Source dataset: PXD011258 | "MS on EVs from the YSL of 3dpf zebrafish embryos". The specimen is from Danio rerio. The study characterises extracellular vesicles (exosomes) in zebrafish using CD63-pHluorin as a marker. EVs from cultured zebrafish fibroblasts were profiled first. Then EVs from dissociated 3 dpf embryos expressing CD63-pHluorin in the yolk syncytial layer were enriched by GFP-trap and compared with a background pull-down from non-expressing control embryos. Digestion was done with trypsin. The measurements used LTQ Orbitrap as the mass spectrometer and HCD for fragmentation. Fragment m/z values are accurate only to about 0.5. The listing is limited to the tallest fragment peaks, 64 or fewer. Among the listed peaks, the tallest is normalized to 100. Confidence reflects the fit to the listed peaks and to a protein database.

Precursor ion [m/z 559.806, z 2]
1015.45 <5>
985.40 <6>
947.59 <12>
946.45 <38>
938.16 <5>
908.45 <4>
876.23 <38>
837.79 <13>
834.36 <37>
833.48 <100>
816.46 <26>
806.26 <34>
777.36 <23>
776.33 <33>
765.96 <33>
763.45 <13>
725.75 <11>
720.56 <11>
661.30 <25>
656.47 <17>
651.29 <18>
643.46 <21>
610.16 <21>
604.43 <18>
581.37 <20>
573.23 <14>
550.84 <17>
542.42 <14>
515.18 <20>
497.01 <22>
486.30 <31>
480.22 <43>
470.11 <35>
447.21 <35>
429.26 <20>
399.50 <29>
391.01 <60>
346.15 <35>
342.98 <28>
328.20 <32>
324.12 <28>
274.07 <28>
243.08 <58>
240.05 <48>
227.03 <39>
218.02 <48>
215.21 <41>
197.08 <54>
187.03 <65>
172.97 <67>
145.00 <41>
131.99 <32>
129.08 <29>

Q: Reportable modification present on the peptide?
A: No, none.

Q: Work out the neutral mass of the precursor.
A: A neutral mass of 1117.597 Da follows from (m/z − 1.00728) × 2.

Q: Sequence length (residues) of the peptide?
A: Number of residues: 11.

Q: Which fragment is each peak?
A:
ion	m/z
y2+	218.02
y3+	346.15
y4+	447.21
y6+	661.30
y7+	776.33
y8+	833.48
y9+	946.45
b2+	172.97
y1-H2O+	129.08
y3-H2O+	328.20
y4-H2O+	429.26
y10-H2O++	515.18
a2+	145.00
precursor-H2O++	550.84
y8+ isotope	834.36
y9+ isotope	947.59

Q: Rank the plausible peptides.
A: ATIGDTITQAK
ID confidence: 99%
Alternative assignments: n/a

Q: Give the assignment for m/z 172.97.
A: Ion: b2+. m/z: 172.97. Corresponds to the first 2 residues (AT), charge 1+.

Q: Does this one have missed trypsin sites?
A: None present.